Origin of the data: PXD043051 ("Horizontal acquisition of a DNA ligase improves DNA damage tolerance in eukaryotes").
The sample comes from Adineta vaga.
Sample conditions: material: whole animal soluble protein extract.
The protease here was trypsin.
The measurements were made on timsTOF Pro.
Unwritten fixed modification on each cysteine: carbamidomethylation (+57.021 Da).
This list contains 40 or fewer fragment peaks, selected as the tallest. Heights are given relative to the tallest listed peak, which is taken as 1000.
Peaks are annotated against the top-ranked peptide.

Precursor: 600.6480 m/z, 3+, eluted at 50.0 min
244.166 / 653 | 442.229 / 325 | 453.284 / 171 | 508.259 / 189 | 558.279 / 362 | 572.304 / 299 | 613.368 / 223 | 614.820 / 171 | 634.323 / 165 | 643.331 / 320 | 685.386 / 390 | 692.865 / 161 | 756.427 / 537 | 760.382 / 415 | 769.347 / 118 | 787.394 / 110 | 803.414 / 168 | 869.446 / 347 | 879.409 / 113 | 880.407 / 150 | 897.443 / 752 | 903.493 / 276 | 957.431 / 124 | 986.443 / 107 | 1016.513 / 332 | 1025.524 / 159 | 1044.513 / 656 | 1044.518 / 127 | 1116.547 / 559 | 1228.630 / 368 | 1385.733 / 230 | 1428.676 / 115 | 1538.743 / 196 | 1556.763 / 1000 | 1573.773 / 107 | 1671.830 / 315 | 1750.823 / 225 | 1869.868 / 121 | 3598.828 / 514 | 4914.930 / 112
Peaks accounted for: 244.166: y2+ +PK; 572.304: y6+; 685.386: y7+ +L; 756.427: y8+ +A; 903.493: y9+ +F; 1671.830: y15+; 453.284: b4+; 760.382: b6+ +FC; 897.443: b7+ +H; 1044.513: b8+ +F; 558.279: b9++ +A; 1228.630: b10+ +L; 614.820: b10++; 643.331: b11++ +G; 692.865: b12++ +V; 1556.763: b14+ +GD; 880.407: b7-NH3+; 634.323: b11-H2O++; 869.446: a7+; 1016.513: a8+; 769.347: internal PNIFCH
ID: KPNIFCHFALGVGDPK (0.99)
Formula: C83H126N22O21S; Precursor error: +1.8 ppm; Backbone bonds with an ion: 10 of 15; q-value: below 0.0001; Neutral mass: 1798.922 Da; Residues the ladder does not order: P2-I4, F5-C6, G13-D14, P15-K16